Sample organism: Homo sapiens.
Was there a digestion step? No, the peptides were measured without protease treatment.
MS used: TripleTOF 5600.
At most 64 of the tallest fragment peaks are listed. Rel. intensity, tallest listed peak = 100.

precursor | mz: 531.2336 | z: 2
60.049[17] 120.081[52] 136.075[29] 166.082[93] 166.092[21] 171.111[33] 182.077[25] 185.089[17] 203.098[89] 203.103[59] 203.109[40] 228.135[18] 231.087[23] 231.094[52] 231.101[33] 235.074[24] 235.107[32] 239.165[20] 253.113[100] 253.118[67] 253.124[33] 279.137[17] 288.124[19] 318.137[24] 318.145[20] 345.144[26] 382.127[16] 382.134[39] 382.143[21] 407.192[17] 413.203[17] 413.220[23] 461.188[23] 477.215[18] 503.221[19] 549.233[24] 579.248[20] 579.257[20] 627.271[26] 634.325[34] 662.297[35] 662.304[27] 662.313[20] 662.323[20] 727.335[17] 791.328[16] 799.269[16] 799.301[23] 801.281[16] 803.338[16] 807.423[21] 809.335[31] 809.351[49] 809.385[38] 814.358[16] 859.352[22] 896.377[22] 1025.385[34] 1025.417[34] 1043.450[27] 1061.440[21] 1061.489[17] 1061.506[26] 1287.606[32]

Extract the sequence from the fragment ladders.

The 2+ precursor at m/z 531.2336 corresponds to a neutral mass of 1060.453 Da.

y fragments, read from the C-terminus, starting with one water and one proton (19.018):
y1 166.082: +147.064 = F
y2 253.118: +87.036 = S
y? 627.271: +374.153 = residues not identified by this step
Taking the last y ion from MH+ leaves 434.19 = residues not identified by this step

b ladder from the N-terminus, baseline proton = 1.007:
b2 231.101: +230.094 = a gap that fits E + T, or M + V (order open)
b3 288.124: +57.023 = G
b? 549.233: +261.109 = a gap that fits F + N (order open)
b? 662.313: +113.080 = L/I
b? 809.351: +147.038 = M(+15.99)
b? 896.377: +87.026 = S
Gap from the last b ion to MH+ - H2O: 147.07 = F

Joining the ladders at b 288.124 and y 627.271: 147.07 = F
Joining the ladders at b 549.233 and y 627.271: 114.04 = maybe N, or G + G

The steps fix {230.094}GF{114.04}LM(+15.99)SF, where a mass stands for residues that they leave open. I and L are not distinguished.

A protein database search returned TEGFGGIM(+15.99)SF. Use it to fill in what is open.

Gap 230.094 -> TE (230.090)
Gap 114.04 -> GG (114.043)
Peptide mass: 1060.454 Da (calculated).

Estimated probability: 99%
Identified fragments: y1 at 166.082 | y2 at 253.118 | y6 at 627.271 | b2 at 231.101 | b3 at 288.124 | b6 at 549.233 | b7 at 662.313 | b8 at 809.351 | b9 at 896.377 | y2-H2O at 235.107 | y3-H2O at 382.143 | b8-H2O at 791.328 | a2 at 203.103 | a7 at 634.325 | int. GGI at 228.135 | int. GIM(+15.99) at 318.145 | imm. F at 120.081